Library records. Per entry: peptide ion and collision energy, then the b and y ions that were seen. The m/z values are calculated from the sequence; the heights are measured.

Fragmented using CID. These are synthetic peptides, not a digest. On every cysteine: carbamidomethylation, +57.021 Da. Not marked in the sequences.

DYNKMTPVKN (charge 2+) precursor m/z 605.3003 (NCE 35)
261.156[19](y2) 279.098[4](b2) 279.666[1](y5++) 345.186[1](y6++) 360.224[4](y3) 393.140[6](b3)
425.692[9](b7++) 457.277[65](y4) 466.255[19](y8++) 475.226[6](b8++) 521.235[11](b4) 539.273[29](b9++)
547.787[100](y9++) 558.325[33](y5) 652.276[15](b5) 689.365[25](y6) 753.324[57](b6) 817.460[10](y7)
850.376[4](b7) 931.503[32](y8) 949.445[73](b8) 1077.540[15](b9)

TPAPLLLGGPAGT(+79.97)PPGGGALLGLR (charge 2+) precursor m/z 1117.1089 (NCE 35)
345.224[1](y3) 458.309[1](y4) 480.282[1](b5) 571.393[2](y5) 593.366[3](b6) 594.810[2](y12++)
642.430[1](y6) 658.840[1](y14++) 699.451[2](y7) 706.450[5](b7) 707.366[2](y15++) 735.877[2](y16++)
756.473[2](y8) 763.471[3](b8) 764.388[1](y17++) 813.494[3](y9) 820.493[3](b9) 877.472[2](y19++)
910.547[3](y10) 917.545[2](b10) 934.014[6](y20++) 982.540[15](y21++) 988.583[5](b11) 1007.600[100](y11)
1018.059[7](y22++) 1045.604[2](b12) 1066.585[3](y23++) 1226.618[2](b13) 1245.635[4](y13) 1316.672[2](y14)
1413.725[7](y15) 1420.724[2](b15) 1470.746[12](y16) 1527.768[12](y17) 1640.852[4](y18) 1662.825[1](b19)
1753.936[1](y19) 1888.993[1](b21)

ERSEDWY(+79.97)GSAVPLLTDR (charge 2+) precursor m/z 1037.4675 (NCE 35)
391.194[2](y3) 502.226[1](b4) 504.278[2](y4) 617.253[7](b5) 714.414[26](y6) 813.483[5](y7)
884.520[3](y8) 971.552[2](y9) 972.946[6](y16++) 1028.573[100](y10) 1103.383[1](b8) 1271.603[3](y11)
1360.521[5](b11) 1457.573[17](b12) 1572.709[3](y13) 1788.784[1](y15) 1899.816[2](b16)

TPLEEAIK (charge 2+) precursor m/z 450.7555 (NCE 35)
147.113[4](y1) 199.108[11](b2) 260.197[1](y2) 295.163[1](y5++) 312.192[5](b3) 331.234[3](y3)
351.705[14](y6++) 400.232[100](y7++) 441.234[45](b4) 460.277[7](y4) 570.277[2](b5) 589.319[18](y5)
641.314[3](b6) 702.403[39](y6) 754.398[6](b7) 799.456[7](y7)